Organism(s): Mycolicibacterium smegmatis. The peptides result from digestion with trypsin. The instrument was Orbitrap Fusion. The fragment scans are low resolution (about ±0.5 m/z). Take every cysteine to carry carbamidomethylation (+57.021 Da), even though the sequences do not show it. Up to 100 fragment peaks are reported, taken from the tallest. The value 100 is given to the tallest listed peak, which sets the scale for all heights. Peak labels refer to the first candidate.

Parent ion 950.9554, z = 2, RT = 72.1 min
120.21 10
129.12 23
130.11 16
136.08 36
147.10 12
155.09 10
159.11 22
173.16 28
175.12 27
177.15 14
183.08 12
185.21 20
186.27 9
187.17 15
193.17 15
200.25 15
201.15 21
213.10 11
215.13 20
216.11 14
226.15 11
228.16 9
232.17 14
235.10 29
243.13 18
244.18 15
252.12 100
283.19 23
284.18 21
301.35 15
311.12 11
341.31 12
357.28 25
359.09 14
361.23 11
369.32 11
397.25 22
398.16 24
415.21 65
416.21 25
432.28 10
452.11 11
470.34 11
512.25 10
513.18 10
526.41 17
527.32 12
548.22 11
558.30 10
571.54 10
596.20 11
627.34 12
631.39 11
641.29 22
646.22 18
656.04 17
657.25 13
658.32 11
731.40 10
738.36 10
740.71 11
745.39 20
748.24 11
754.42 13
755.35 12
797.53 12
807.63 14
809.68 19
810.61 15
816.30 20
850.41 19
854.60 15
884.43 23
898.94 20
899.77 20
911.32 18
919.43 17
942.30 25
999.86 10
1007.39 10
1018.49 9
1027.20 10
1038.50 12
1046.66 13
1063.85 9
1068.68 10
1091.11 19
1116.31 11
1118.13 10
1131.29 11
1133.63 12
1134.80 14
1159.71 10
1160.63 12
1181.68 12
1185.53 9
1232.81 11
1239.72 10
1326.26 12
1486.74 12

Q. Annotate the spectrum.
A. y1 +R at 175.12 | y5 at 646.22 | y6 +V at 745.39 | y9 +EAT at 1046.66 | y10 +I at 1159.71 | y13 +PDD at 1486.74 | b2 +NH at 252.12 | b3 +Y at 415.21 | b4 +P at 512.25 | b5 +D at 627.34 | b2-17 at 235.10 | b3-18 at 397.25 | b3-17 at 398.16 | b9-17 at 1038.50 | immonium Y at 136.08 | b3 iso1 at 416.21

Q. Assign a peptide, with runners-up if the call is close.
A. NHYPDDIEATVQEITR
Reliability: 0.99